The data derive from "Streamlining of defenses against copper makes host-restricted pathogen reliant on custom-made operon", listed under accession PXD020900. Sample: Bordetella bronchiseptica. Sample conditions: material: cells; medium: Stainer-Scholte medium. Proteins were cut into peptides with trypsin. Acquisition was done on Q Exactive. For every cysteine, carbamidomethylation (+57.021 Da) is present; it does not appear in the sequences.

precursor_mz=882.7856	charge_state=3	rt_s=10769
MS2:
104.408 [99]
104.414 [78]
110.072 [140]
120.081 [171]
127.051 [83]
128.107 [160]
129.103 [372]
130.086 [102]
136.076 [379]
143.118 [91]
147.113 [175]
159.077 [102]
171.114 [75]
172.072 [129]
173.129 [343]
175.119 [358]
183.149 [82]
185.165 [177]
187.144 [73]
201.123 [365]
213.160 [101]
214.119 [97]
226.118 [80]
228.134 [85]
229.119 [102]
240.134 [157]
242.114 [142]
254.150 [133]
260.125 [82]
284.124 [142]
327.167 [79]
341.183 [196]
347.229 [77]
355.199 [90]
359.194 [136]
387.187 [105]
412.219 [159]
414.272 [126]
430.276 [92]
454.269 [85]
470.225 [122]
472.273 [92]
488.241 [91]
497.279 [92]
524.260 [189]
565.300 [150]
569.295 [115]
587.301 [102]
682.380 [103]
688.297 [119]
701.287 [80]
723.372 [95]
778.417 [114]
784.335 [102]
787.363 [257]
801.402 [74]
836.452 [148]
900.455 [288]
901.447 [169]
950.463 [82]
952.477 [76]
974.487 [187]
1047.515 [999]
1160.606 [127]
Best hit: VTGTIDLPADKEM(ox)VLPGDNVSMTVK
Estimated confidence: strong, 90%
Modified residues: oxidation on M13; Formula: C113H192N28O40S2; Precursor mass error: +2.2 ppm; Backbone bonds with an ion: 11 of 24; Measured neutral mass: 2645.335 Da; Cleavage: one end was not made by the enzyme
Annotation:
129.103 y1-H2O
130.086 y1-NH3
147.113 y1
173.129 a2
201.123 b2
240.134 b3-H2O
242.114 internal-TGT-H2O
260.125 internal-TGT
284.124 internal-PAD
341.183 b4-H2O
347.229 y3
359.194 b4
387.187 internal-GTID
412.219 internal-PADK
454.269 b5-H2O
472.273 b5
524.260 y10++
565.300 y5
569.295 b6-H2O
587.301 b6
682.380 b7-H2O
688.297 internal-PADKEM(ox)
778.417 y7
950.463 y9
1047.515 y10
1160.606 y11